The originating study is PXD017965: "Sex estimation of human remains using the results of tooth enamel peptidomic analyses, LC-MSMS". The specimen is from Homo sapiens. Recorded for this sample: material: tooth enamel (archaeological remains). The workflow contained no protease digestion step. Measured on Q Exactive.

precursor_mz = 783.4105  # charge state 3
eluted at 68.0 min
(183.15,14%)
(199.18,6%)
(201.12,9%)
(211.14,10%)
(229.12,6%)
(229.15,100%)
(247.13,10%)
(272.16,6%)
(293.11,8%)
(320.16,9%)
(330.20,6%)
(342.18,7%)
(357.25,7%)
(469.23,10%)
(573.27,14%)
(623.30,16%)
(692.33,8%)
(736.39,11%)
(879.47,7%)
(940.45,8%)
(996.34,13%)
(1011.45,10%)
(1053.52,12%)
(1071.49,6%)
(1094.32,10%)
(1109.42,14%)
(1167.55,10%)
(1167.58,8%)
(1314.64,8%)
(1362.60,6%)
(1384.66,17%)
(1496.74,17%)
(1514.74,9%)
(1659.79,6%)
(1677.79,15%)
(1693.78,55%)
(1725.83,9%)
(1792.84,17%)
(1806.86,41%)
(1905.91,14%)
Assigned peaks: y2+ = 229.15, y3+ = 330.20, b2+ = 211.14, b7+ = 736.39, b10+ = 1053.52, b14+ = 1514.74, b15+ = 1677.79, b16+ = 1806.86, b17+ = 1905.91, b14-H2O+ = 1496.74, b15-H2O+ = 1659.79, a2+ = 183.15, internal EV-CO = 201.12, internal EV = 229.12, internal YE = 293.11, internal PPHPGH = 623.30
Likeliest peptide: LPPHPGHPGYINFSYEVLTPL (confidence 90%)
PTMs: none; Molecular formula: C113H162N26O29; Monoisotopic mass: 2347.2001 Da; Bond coverage: 9 of 20; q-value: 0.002; Source protein: Amelogenin, X isoform (AMELX, Q99217); Location: 19-39; Protein's organism: Homo sapiens; Observed mass: 2347.210 Da; Residues whose order the peaks leave open: L1-P2, P3-H7, P8-Y10, I11-S14, P20-L21